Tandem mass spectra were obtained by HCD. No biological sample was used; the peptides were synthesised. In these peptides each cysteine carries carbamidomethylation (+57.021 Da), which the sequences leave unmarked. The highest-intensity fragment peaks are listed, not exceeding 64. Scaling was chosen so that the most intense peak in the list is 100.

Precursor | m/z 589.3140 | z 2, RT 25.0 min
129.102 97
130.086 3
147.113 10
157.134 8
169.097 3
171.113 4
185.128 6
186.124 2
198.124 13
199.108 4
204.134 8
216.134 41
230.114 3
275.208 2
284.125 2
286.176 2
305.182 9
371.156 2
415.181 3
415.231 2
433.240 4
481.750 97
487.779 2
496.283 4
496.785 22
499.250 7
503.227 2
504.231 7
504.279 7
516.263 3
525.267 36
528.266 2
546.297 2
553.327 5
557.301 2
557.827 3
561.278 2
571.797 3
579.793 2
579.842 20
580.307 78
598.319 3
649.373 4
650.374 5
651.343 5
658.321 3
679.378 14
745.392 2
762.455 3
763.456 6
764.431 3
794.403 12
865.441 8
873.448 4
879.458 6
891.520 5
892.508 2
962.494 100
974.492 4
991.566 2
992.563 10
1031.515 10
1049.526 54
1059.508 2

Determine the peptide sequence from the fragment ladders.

The neutral mass calculated from the precursor m/z 589.3140 and charge 2+ is 1176.613 Da.

y series, C-terminal end first, starting from the mass of water plus a proton (19.018):
y1 147.113: +128.095 = K
y2 204.134: +57.021 = G
y3 305.182: +101.048 = T
y4 433.240: +128.058 = Q
y5 580.307: +147.067 = F
y6 679.378: +99.071 = V
y7 794.403: +115.025 = D
y8 865.441: +71.038 = A
y9 962.494: +97.053 = P
y10 1049.526: +87.032 = S
From the final y ion to the whole peptide (MH+): 128.09 = K

Reading the b ions from the N-terminus, with a proton (1.007) as the start:
b2 216.134: +215.127 = perhaps K + S (order unknown)
b(n) 499.250: +283.116 = perhaps P + W (order unknown)
b(n) 598.319: +99.069 = V
b(n) 745.392: +147.073 = F
b(n) 873.448: +128.056 = Q
b(n) 974.492: +101.044 = T
b(n) 1031.515: +57.023 = G
From the final b ion to the whole peptide (MH+ minus water): 128.10 = K

The matching peptide is KSPADVFQTGK; 1176.614 Da is its calculated mass.

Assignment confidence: 99%
Matched peaks:
m/z 129.102: y1-H2O
m/z 130.086: y1-NH3
m/z 147.113: y1
m/z 169.097: int PA
m/z 186.124: y2-H2O
m/z 198.124: b2-H2O
m/z 199.108: b2-NH3
m/z 204.134: y2
m/z 216.134: b2
m/z 230.114: int QT
m/z 284.125: int PAD
m/z 305.182: y3
m/z 371.156: int SPAD
m/z 415.231: y4-H2O
m/z 433.240: y4
m/z 481.750: y9^2+
m/z 499.250: b5
m/z 516.263: b10^2+
m/z 525.267: y10^2+
m/z 580.307: y5
m/z 598.319: b6
m/z 658.321: int PADVFQ
m/z 679.378: y6
m/z 745.392: b7
m/z 794.403: y7
m/z 865.441: y8
m/z 873.448: b8
m/z 962.494: y9
m/z 974.492: b9
m/z 1031.515: b10
m/z 1049.526: y10